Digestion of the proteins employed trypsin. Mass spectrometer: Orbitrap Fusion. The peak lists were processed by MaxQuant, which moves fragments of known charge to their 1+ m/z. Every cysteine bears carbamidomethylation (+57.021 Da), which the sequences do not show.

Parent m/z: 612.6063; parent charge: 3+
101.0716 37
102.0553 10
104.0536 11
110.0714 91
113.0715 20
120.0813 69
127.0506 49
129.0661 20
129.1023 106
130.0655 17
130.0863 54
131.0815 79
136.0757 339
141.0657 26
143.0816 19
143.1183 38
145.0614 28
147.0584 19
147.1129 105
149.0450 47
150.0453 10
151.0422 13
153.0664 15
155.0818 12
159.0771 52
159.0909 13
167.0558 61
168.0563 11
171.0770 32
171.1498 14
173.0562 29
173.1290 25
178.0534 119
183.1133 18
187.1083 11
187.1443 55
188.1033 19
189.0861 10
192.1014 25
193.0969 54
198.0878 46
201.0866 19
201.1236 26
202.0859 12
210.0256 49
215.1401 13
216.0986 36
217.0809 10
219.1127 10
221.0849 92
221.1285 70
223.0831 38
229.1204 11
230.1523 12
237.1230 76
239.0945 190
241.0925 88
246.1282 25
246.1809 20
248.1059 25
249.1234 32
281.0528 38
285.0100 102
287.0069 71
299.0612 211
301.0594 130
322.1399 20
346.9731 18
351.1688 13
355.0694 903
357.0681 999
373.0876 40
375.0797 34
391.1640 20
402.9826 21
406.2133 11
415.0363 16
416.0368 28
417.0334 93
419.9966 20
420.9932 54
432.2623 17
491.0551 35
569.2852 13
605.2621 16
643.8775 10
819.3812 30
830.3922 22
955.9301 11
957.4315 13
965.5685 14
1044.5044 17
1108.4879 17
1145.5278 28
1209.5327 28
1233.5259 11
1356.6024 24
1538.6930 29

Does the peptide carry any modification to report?
Yes. To be listed: oxidation on M11.

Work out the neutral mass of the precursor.
(m/z − 1.00728) × 3 = 1834.797 Da.

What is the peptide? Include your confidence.
ASGYTFTDYNM[+15.9949]HWVK [99%]

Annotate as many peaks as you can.
mz,ion
147.1129,y1 +K
246.1809,y2 +V
432.2623,y3 +W
830.3922,y6 +NM[+15.9949]H
1108.4879,y8 +DY
1209.5327,y9 +T
605.2621,y9++
1356.6024,y10 +F
159.0771,b2 +AS
216.0986,b3 +G
129.1023,y1-H2O
130.0863,y1-NH3
141.0657,b2-H2O
198.0878,b3-H2O
131.0815,a2
188.1033,a3
104.0536,immonium M
110.0714,immonium H
120.0813,immonium F
136.0757,immonium Y
159.0909,immonium W